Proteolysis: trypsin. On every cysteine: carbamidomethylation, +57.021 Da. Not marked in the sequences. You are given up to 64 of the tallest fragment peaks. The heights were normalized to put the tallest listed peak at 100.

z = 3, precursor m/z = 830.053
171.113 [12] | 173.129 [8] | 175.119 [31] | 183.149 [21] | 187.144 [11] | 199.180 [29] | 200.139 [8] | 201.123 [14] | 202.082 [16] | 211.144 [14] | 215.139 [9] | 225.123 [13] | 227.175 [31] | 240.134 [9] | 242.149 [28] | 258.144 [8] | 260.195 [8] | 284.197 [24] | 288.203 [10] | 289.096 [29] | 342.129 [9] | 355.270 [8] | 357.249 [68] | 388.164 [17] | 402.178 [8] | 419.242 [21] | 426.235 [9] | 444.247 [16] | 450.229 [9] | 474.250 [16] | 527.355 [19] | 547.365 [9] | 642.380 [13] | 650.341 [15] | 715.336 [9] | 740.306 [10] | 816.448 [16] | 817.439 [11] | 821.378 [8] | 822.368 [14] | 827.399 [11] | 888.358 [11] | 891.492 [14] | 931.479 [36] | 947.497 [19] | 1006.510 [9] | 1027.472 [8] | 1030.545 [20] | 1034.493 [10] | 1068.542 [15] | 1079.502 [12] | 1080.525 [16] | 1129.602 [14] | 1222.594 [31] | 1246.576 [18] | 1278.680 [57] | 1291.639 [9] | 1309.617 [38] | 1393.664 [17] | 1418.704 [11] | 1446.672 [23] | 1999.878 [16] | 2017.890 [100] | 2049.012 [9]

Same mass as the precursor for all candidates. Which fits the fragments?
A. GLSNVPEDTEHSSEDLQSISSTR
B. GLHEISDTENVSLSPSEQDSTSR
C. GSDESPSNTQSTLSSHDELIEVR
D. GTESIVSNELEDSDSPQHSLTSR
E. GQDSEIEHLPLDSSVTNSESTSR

A (GLSNVPEDTEHSSEDLQSISSTR). Ion types: b and y; matched: 11 for A, 4 for B, 1 for C, 1 for D and 2 for E.

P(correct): 0.99
Identified fragments: 171.11 b(2); 175.12 y(1); 240.13 b(3)-H2O; 258.14 b(3); 342.13 internal PED; 450.23 y(4); 650.34 y(6); 715.34 y(13)-NH3^2; 891.49 y(8); 1006.51 y(9); 1222.59 y(11); 1309.62 y(12); 1446.67 y(13); 1999.88 y(18)-H2O; 2017.89 y(18)